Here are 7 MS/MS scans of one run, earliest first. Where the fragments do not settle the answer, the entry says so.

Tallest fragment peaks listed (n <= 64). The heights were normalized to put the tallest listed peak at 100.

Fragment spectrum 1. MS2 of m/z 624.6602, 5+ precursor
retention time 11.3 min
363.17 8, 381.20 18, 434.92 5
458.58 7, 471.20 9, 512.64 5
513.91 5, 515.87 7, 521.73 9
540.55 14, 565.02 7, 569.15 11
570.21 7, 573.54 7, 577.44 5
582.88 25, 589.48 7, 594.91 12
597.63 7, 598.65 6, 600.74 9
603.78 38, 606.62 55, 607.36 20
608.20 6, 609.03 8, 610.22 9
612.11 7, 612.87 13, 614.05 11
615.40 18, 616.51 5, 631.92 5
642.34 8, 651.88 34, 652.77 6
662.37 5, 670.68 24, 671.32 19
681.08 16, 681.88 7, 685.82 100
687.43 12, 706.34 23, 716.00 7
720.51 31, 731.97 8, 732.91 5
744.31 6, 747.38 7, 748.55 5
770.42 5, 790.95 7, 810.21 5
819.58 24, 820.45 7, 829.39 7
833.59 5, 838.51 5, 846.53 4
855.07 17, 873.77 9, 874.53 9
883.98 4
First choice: no confident match

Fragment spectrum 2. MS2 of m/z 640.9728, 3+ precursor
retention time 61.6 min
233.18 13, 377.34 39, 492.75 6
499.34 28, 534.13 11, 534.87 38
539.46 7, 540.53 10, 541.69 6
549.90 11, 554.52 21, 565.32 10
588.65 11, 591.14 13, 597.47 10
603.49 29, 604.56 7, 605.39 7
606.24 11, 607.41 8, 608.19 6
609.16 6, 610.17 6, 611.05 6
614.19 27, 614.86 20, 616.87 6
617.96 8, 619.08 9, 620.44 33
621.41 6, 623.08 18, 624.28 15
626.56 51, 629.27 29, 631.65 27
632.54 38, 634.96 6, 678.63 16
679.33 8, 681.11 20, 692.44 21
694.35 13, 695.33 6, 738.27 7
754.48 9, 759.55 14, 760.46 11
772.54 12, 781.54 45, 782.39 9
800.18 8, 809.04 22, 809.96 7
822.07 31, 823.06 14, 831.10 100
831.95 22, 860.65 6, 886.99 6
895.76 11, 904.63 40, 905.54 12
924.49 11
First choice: IFVGGIKEDTEEYNLR + a calcium ion in place of two protons (+37.947 Da) (site open) - fairly confident
Explained peaks: 565.32 y4, 694.35 y5, 924.49 y7, 539.46 y8++, 781.54 y13++, 831.10 y14++, 554.52 y14+++, 904.63 y15++, 499.34 b9++, 549.90 b10++, 614.19 b11++, 822.07 y14-H2O++, 605.39 b11-H2O++, 233.18 a2, 603.49 y15+++ or y9++, 695.33 y5 13C

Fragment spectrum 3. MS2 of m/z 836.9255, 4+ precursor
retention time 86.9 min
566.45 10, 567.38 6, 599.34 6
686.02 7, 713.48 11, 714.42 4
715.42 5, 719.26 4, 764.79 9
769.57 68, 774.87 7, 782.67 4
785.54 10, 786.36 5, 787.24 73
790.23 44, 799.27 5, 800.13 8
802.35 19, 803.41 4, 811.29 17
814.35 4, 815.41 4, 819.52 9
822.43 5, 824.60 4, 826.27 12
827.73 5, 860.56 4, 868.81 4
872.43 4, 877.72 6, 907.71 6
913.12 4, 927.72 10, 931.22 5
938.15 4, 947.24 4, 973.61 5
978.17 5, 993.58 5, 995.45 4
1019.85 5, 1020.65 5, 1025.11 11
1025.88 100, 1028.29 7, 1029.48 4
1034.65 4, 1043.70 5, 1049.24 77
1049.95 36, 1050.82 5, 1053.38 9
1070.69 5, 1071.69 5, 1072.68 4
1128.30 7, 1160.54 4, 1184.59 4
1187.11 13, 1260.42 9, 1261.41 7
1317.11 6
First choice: TVAPSTC(+57.02)SKPTC(+57.02)PPPELLGGPSVFIFPPKPK and a potassium ion in place of a proton (+37.956 Da), position not fixed by the fragments - tentative
Explained peaks: 566.45 y5, 713.48 y6, 826.27 y7, 973.61 y8, 1028.29 y19++, 1049.24 y29+++, 1260.42 b24++, 790.23 y15-H2O++, 714.42 y6 13C

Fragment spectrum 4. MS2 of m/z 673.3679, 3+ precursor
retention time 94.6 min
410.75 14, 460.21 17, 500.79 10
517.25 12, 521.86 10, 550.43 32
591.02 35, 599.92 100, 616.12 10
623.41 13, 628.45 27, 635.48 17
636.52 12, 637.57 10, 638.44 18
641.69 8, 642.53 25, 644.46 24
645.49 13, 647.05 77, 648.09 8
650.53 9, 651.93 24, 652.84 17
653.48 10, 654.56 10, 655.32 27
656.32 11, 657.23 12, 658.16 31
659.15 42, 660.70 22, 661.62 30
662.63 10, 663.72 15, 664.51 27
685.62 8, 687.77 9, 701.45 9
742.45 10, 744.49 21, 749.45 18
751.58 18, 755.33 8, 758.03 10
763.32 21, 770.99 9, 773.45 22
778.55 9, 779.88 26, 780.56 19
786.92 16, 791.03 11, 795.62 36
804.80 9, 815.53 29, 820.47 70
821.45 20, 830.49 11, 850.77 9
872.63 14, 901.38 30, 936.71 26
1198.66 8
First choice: no reliable match

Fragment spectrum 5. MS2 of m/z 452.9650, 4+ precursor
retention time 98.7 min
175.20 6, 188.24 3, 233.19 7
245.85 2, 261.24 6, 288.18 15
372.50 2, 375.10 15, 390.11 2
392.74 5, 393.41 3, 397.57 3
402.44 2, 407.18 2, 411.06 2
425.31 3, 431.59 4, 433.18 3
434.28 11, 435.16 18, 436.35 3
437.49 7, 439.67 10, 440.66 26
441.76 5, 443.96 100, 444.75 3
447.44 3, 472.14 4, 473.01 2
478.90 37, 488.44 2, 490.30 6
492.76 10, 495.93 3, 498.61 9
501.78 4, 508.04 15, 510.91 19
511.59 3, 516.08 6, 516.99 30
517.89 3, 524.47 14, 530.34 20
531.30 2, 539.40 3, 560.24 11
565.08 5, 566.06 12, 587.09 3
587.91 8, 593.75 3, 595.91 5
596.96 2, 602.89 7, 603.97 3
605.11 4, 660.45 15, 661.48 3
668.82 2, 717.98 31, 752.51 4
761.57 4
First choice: LFIGGLSFETTDDSLR plus a calcium ion in place of two protons (+37.947 Da), site not determined - fairly confident
Explained peaks: 175.20 y1, 288.18 y2, 375.10 y3, 490.30 y4, 261.24 b2, 717.98 b13++, 478.90 y8-H2O++, 524.47 b10-H2O++, 233.19 a2, 660.45 b12++ or a7

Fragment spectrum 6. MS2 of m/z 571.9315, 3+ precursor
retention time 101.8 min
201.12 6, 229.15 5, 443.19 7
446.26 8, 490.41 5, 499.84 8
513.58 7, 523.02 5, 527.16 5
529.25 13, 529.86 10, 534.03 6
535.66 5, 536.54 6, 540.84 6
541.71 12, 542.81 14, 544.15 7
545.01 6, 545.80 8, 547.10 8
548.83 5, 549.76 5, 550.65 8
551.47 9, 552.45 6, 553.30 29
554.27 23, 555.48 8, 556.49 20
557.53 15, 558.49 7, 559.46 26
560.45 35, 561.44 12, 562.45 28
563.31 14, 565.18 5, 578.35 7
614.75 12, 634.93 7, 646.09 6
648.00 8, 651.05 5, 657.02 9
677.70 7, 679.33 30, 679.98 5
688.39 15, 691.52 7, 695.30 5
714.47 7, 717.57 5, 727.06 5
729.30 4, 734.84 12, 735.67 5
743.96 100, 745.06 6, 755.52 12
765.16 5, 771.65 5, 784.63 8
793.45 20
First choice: GAGTDEAC(+57.02)LIEILASR and a calcium ion in place of two protons (+37.947 Da), position not fixed by the fragments - tentative
Explained peaks: 446.26 y4, 559.46 y5, 688.39 y6, 657.02 y11++, 714.47 y12++, 793.45 y14++

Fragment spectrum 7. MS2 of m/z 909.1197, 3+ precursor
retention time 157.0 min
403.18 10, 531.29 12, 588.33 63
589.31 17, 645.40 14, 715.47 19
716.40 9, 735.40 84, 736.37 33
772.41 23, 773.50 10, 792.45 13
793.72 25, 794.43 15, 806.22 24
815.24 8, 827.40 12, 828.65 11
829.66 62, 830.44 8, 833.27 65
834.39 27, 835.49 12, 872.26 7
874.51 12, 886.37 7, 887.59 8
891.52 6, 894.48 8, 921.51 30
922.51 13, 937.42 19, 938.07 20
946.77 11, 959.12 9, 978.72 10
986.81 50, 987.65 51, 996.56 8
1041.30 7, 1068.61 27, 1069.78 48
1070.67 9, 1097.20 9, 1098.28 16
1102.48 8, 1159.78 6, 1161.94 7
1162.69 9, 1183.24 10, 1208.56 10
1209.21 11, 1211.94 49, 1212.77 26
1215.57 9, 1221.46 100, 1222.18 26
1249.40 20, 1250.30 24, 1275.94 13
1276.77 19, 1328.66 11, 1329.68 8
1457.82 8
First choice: (+57.02)-NLPQYVSNELLEEAFSVFGQVER - leaning; alternatively NLPQYVSNE(+57.02)LLEEAFSVFGQVER - doubtful
Localization is not certain.
Explained peaks (top candidate): 403.18 y3, 531.29 y4, 588.33 y5, 735.40 y6, 921.51 y8, 1068.61 y9, 1221.46 y21++, 772.41 b6, 1102.48 b9, 1215.57 b10, 1328.66 b11, 1457.82 b12, 829.66 b14++, 946.77 b16++, 1069.78 b18++, 1098.28 b19++, 1161.94 b20++, 1211.94 b21++, 645.40 a5, 589.31 y5 13C, 736.37 y6 13C, 773.50 b6 13C, 922.51 y8 13C, 1329.68 b11 13C

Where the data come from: Organism of origin: Rattus norvegicus. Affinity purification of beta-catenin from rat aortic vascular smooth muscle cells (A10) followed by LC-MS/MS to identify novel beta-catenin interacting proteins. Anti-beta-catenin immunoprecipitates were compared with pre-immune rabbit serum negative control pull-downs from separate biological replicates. Sample details: strain: A10 (ATCC CRL-1476); material: aortic vascular smooth muscle cells; medium: high glucose DMEM with 10% fetal bovine serum; treatment: rabbit serum control pull-down; extract: immunoprecipitate eluate. Peptides were produced with trypsin as the protease. Instrument: LTQ Orbitrap Elite, CID. Fragment m/z values are accurate only to about 0.5.